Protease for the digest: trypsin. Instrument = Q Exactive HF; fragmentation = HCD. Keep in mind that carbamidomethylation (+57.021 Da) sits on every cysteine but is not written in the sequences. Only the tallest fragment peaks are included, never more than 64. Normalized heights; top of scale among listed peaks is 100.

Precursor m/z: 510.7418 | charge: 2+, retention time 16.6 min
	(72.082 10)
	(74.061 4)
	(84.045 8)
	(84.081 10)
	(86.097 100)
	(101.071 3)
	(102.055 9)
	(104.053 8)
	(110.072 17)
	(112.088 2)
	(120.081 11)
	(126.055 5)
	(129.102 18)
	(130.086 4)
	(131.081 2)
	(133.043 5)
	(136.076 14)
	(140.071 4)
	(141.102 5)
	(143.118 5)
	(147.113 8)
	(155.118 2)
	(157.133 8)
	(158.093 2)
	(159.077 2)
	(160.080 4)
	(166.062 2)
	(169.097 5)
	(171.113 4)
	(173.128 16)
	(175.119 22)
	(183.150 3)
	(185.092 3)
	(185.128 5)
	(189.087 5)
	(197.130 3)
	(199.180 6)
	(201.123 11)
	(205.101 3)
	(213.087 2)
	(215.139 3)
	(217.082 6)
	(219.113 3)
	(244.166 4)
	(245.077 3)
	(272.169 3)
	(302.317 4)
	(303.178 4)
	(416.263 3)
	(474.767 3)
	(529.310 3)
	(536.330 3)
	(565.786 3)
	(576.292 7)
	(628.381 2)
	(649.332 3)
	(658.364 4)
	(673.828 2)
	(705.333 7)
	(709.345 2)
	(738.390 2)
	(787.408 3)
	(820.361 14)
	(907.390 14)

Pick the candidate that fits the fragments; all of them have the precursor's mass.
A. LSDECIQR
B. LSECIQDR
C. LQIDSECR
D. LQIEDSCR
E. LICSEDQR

A
Matching b and y ions: 8 for A, 4 for B, 2 for C, 2 for D and 3 for E.

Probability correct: 99%
Fragment annotation: y1 (175.119) | y2 (303.178) | y3 (416.263) | y4 (576.292) | y5 (705.333) | y6 (820.361) | y7 (907.390) | b2 (201.123) | y1-NH3 (158.093) | a2 (173.128) | int. DE-CO (217.082) | int. DE (245.077) | imm. E-H2O (84.045) | imm. L/I (86.097) | imm. Q (101.071) | imm. E (102.055) | imm. R-NH3 (112.088) | imm. C(cam) (133.043)